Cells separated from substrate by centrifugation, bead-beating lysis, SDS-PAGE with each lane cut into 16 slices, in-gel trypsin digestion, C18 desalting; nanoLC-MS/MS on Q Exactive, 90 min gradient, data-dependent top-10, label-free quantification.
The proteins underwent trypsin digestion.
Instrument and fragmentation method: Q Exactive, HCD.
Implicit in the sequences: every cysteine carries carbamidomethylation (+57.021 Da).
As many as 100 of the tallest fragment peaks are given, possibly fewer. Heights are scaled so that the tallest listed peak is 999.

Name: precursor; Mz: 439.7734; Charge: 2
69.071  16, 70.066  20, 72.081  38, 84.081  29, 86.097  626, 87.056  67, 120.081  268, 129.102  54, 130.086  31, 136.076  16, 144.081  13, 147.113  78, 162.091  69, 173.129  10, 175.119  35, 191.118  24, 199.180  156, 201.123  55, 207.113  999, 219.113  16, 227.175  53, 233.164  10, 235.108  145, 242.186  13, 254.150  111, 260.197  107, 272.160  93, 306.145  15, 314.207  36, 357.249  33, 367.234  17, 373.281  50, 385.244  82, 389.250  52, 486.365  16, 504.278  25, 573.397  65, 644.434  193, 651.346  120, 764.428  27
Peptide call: SFASLLLK
Probability: 50%
Other possibilities: SFASLILK (50%)
I/L variants: identical fragment masses.
Observed mass: 877.532 Da
Explained peaks (top candidate): imm(K-NH3) = 84.081, imm(L/I) = 86.097, imm(F) = 120.081, y1-H2O = 129.102, y1-NH3 = 130.086, y1 = 147.113, internal SL-CO = 173.129, internal FA-CO = 191.118, internal LL-CO = 199.180, internal SL = 201.123, a2 = 207.113, internal FA = 219.113, internal LL = 227.175, b2 = 235.108, y2-H2O = 242.186, internal ASL-H2O = 254.150, y2 = 260.197, internal ASL = 272.160, b3 = 306.145, y6-NH3++ = 314.207, y3 = 373.281, internal ASLL = 385.244, y4 = 486.365, y5 = 573.397, y6 = 644.434